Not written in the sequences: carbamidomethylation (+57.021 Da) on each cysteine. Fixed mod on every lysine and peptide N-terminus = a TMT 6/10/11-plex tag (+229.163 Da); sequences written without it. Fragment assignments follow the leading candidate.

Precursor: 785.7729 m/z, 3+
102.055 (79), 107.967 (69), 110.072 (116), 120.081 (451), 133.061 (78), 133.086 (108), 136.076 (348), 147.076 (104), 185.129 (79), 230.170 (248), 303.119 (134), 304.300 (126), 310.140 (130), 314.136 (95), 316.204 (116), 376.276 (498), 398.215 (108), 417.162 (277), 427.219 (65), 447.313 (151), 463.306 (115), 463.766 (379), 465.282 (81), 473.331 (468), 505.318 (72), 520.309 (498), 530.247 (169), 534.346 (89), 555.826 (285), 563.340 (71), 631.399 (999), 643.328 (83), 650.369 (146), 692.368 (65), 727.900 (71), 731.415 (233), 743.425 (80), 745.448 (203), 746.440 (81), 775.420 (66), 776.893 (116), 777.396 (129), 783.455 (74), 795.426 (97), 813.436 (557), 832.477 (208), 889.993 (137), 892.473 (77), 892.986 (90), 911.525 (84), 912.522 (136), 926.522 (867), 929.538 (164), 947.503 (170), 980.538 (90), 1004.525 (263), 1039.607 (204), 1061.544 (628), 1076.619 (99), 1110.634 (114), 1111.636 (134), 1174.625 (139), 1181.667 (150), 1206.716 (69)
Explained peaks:
| m/z | ion |
|---|---|
| 376.276 | y1 |
| 447.313 | y2 |
| 534.346 | y3 |
| 631.399 | y4 |
| 316.204 | y4(2+) |
| 745.448 | y5 |
| 832.477 | y6 |
| 947.503 | y7 |
| 1004.525 | y8 |
| 1061.544 | y9 |
| 1174.625 | y10 |
| 563.340 | b3 |
| 650.369 | b4 |
| 813.436 | b5 |
| 926.522 | b6 |
| 1039.607 | b7 |
| 1110.634 | b8 |
| 1181.667 | b9 |
| 795.426 | b5-H2O |
| 185.129 | internal-LA |
| 136.076 | Imm-Y |
| 230.170 | tag ion |
| 1111.636 | b8 M+1 |
Likeliest peptide: YVASYLLAALGGN[+0.9840]SNPSAK
ID confidence: 0.98
Next best: -
Mods: deamidation on N13
Chemical formula: C101[13C]8H173N23[15N]2O32
Precursor mass error: +3.4 ppm
Backbone bonds with an ion: 16 of 18
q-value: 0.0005

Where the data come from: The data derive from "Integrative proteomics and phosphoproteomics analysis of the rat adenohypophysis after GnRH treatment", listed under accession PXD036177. Sample from Rattus norvegicus. Experimental condition: material: adenohypophysis; multiplexed conditions: negative control and GnRH (gonadorelin) treated. For digestion, trypsin was used. Instrument: Q Exactive HF; fragmentation: HCD.